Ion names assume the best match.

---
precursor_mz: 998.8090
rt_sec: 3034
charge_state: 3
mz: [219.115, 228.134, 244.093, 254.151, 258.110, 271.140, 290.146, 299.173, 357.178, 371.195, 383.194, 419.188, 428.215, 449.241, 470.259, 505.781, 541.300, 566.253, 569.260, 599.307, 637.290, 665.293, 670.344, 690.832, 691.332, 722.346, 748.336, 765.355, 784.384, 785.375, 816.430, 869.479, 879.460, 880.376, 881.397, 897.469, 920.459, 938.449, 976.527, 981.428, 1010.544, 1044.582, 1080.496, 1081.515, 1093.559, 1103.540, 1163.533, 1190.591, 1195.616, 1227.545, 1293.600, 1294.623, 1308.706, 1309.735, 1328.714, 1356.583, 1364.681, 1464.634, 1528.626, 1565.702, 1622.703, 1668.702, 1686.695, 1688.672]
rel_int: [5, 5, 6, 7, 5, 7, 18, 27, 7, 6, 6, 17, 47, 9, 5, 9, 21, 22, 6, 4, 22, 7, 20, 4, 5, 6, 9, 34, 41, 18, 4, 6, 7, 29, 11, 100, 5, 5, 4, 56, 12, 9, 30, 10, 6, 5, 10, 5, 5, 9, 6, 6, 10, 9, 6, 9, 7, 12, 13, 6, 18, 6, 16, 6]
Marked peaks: 219.115 = internal-AF | 228.134 = internal-NL | 244.093 = internal-EN | 258.110 = internal-QE | 290.146 = y2 | 299.173 = b2 | 357.178 = internal-LEN | 371.195 = internal-QEL | 419.188 = y3 | 428.215 = b3 | 470.259 = internal-LENL | 541.300 = b4 | 566.253 = y4 | 637.290 = y5 | 670.344 = b5 | 748.336 = y6-NH3 | 765.355 = y6 | 784.384 = b6 | 869.479 = a7 | 879.460 = b7-H2O | 880.376 = y7 | 897.469 = b7 | 981.428 = y8 | 1010.544 = b8 | 1080.496 = y9 | 1163.533 = y10-CH4SO | 1195.616 = b10 | 1227.545 = y10 | 1308.706 = b11 | 1356.583 = y11 | 1464.634 = y13-CH4SO | 1528.626 = y13 | 1622.703 = y15-CH4SO | 1668.702 = y15-H2O | 1686.695 = y15
Possible identities:
  (cam)-LQELENLIANLGTGDEM(ox)VTDQAFEDR (likely)

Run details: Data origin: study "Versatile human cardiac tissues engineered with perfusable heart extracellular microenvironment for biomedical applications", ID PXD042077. The biological source of the sample is Sus scrofa domesticus. Recorded for this sample: material: decellularized heart extracellular matrix hydrogel. The proteins underwent trypsin digestion. Measured on Q Exactive HF (HCD).